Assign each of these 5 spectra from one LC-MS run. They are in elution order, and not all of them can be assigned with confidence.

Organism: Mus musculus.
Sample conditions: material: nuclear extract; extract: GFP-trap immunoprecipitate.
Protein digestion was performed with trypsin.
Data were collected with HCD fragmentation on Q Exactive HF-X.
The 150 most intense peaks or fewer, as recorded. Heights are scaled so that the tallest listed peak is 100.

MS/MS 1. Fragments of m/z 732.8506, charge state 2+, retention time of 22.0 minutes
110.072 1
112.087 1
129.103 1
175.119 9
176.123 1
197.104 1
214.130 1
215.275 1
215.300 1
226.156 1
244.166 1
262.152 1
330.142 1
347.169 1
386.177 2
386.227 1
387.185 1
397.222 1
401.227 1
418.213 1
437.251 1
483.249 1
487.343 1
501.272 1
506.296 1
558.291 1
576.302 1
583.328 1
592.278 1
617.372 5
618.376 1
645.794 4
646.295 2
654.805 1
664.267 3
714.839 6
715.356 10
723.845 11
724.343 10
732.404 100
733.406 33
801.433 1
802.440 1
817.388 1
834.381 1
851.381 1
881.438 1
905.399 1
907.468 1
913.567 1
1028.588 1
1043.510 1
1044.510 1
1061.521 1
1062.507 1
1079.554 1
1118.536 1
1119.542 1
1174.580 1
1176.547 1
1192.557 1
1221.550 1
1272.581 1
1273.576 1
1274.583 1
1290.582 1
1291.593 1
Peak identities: 175.119 [y1]; 347.169 [y3]; 801.433 [y8]; 401.227 [y8 2+]; 214.130 [b2]; 386.177 [b4]; 664.267 [b6]; 834.381 [b8]; 1118.536 [b11]; 1290.582 [b13]; 645.794 [b13 2+]; 330.142 [y3-NH3]; 1061.521 [y10-H2O]; 1062.507 [y10-NH3]; 1176.547 [y11-H2O]; 197.104 [b2-NH3]; 1272.581 [b13-H2O]; 723.845 [precursor-H2O 2+]; 112.087 [R-NH3 immonium]; 176.123 [y1 isotope]; 646.295 [b13 2+ isotope]; 724.343 [precursor-H2O 2+ isotope]; 802.440 [y8 isotope]; 1119.542 [b11 isotope]; 1273.576 [b13-H2O isotope]; 1274.583 [b13-H2O 2nd isotope]; 1291.593 [b13 isotope]
Leading candidate: GRGDYDGIGGR[Methyl]GDR (speculative, 35%); alternatively none of these (fair, 65%)

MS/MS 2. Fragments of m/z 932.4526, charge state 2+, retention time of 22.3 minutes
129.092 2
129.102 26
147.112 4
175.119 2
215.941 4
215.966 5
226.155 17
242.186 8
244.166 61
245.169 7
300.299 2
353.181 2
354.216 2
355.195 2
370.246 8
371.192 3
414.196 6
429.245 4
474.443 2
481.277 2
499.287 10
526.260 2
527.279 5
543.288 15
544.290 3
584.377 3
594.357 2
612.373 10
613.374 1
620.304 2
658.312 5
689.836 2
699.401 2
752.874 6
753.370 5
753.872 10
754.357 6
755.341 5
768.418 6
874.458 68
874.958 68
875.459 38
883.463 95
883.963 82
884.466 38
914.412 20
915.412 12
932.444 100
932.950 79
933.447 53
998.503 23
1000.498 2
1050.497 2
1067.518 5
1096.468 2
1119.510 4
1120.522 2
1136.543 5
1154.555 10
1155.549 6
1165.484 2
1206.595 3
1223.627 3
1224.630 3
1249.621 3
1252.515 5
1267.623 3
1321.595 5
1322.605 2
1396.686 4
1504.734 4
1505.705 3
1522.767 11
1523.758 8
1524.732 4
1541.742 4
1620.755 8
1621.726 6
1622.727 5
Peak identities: 147.112 [y1]; 244.166 [y2]; 429.245 [y4]; 543.288 [y5]; 658.312 [y6]; 998.503 [y9]; 1165.484 [y10]; 1252.515 [y11]; 242.186 [b2]; 370.246 [b3]; 499.287 [b4]; 612.373 [b5]; 699.401 [b6]; 1050.497 [b9]; 1206.595 [b10]; 1321.595 [b11]; 1620.755 [b14]; 129.102 [y1-H2O]; 226.155 [y2-H2O]; 354.216 [y3-H2O]; 355.195 [y3-NH3]; 526.260 [y5-NH3]; 1067.518 [y10-H3PO4]; 1154.555 [y11-H3PO4]; 1267.623 [y12-H3PO4]; 1396.686 [y13-H3PO4]; 1524.732 [y14-H3PO4]; 481.277 [b4-H2O]; 594.357 [b5-H2O]; 768.418 [b7-H3PO4]; 1223.627 [b11-H3PO4]; 1522.767 [b14-H3PO4]; 584.377 [a5]; 883.463 [precursor-H3PO4 2+]; 353.181 [int(QEI-H2O)]; 371.192 [int(QEI)]; 245.169 [y2 isotope]; 544.290 [y5 isotope]; 613.374 [b5 isotope]; 883.963 [precursor-H3PO4 2+ isotope]; 884.466 [precursor-H3PO4 2+ 2nd isotope]; 1155.549 [y11-H3PO4 isotope]; 1224.630 [b11-H3PO4 isotope]; 1322.605 [b11 isotope]; 1523.758 [b14-H3PO4 isotope]
Leading candidate: IKQEISS[Phospho]PSRDNGQPK (firm, 98%)
Molecular formula: C74H127N24O30P
Precursor mass error: +1.0 ppm
Matched intensity: 49%
Order taken from the database: I1-K2, P8-S9, G13-Q14

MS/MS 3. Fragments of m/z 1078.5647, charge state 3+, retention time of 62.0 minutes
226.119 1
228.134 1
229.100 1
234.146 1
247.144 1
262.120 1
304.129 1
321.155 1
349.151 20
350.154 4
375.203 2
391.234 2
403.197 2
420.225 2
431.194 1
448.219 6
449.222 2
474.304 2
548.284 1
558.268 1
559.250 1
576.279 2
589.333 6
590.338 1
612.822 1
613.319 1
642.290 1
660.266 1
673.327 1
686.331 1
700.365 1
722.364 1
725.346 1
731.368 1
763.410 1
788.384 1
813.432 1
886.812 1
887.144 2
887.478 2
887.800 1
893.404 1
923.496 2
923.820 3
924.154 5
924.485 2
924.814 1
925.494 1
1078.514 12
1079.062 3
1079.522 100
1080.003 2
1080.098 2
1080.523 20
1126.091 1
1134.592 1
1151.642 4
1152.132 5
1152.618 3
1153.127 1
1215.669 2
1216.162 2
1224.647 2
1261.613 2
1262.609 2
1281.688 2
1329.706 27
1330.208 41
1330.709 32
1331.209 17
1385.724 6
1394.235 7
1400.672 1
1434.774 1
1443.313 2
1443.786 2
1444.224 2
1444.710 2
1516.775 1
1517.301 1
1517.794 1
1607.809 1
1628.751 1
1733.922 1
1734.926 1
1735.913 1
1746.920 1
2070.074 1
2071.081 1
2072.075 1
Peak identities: 391.234 [y3]; 589.333 [y5]; 1224.647 [y11]; 612.822 [y11 2+]; 1733.922 [y16]; 1151.642 [y21 2+]; 1215.669 [y22 2+]; 1329.706 [y24 2+]; 349.151 [b3]; 448.219 [b4]; 576.279 [b5]; 673.327 [b6]; 700.365 [y6-NH3]; 1434.774 [y26-NH3 2+]; 431.194 [b4-NH3]; 558.268 [b5-H2O]; 559.250 [b5-NH3]; 321.155 [a3]; 420.225 [a4]; 548.284 [a5]; 226.119 [int(QP)]; 228.134 [int(VQ)]; 229.100 [int(PM)]; 247.144 [int(FV)]; 262.120 [int(NF)]; 375.203 [int(FVQ)]; 642.290 [int(PMQGEV)]; 350.154 [b3 isotope]; 449.222 [b4 isotope]; 590.338 [y5 isotope]; 613.319 [y11 2+ isotope]; 1216.162 [y22 2+ isotope]; 1330.208 [y24 2+ isotope]; 1330.709 [y24 2+ 2nd isotope]; 1331.209 [y24 2+ 3rd isotope]; 1734.926 [y16 isotope]
Leading candidate: SNFVQPMQGEVIR[Methyl]PPLTTPAHTTQPTPFK (speculative, 30%); alternatively SNFVQPMQGE[Methyl]VIRPPLTTPAHTTQPTPFK (speculative, 10%); alternatively none of these (tentative, 60%)
The peaks do not settle the modification site.

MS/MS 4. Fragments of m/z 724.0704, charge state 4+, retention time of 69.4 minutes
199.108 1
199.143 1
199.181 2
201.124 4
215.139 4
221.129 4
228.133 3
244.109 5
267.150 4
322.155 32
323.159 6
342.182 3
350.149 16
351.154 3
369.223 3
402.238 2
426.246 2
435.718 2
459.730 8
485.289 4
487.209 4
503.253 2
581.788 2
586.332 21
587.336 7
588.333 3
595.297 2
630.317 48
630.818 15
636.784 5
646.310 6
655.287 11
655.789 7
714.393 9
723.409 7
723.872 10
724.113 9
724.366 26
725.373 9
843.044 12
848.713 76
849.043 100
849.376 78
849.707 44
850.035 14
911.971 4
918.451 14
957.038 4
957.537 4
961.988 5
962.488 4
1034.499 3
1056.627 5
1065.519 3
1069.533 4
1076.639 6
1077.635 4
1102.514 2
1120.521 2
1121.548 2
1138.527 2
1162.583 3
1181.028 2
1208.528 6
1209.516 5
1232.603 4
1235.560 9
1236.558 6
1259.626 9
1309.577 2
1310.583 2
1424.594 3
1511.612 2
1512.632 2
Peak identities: 1208.528 [y11]; 1309.577 [y12]; 655.287 [y12 2+]; 1424.594 [y13]; 1511.612 [y14]; 848.713 [y23 3+]; 636.784 [y23 4+]; 350.149 [b2]; 322.155 [a2]; 228.133 [int(LGG)]; 323.159 [a2 isotope]; 351.154 [b2 isotope]; 655.789 [y12 2+ isotope]; 849.043 [y23 3+ isotope]; 849.376 [y23 3+ 2nd isotope]; 849.707 [y23 3+ 3rd isotope]; 1310.583 [y12 isotope]
Leading candidate: YWPSLAREDTYSDTCVDLGGE[Dehydrated]KM[Oxidation]CR (speculative, 15%); alternatively YWPSLAREDTYSDTCVD[Dehydrated]LGGEKM[Oxidation]CR (speculative, 15%); alternatively none of these (fair, 70%)
The peaks do not settle the modification site.

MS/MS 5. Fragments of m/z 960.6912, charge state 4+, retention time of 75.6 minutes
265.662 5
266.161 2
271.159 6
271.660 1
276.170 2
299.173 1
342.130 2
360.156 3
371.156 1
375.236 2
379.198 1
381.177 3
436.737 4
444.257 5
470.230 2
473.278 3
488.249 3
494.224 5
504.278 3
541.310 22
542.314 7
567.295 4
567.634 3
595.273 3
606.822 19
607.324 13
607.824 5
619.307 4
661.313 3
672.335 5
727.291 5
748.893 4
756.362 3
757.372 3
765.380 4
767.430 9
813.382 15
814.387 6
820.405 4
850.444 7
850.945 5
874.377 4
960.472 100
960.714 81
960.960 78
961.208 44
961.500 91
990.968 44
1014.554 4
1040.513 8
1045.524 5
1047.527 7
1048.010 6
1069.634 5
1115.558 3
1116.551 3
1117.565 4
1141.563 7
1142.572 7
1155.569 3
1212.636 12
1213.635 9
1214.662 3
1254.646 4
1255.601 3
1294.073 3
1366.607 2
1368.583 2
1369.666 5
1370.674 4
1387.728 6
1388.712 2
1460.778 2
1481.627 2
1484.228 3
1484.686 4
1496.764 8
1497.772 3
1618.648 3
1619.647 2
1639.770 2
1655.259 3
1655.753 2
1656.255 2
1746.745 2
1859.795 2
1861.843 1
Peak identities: none
Leading candidate: no confident match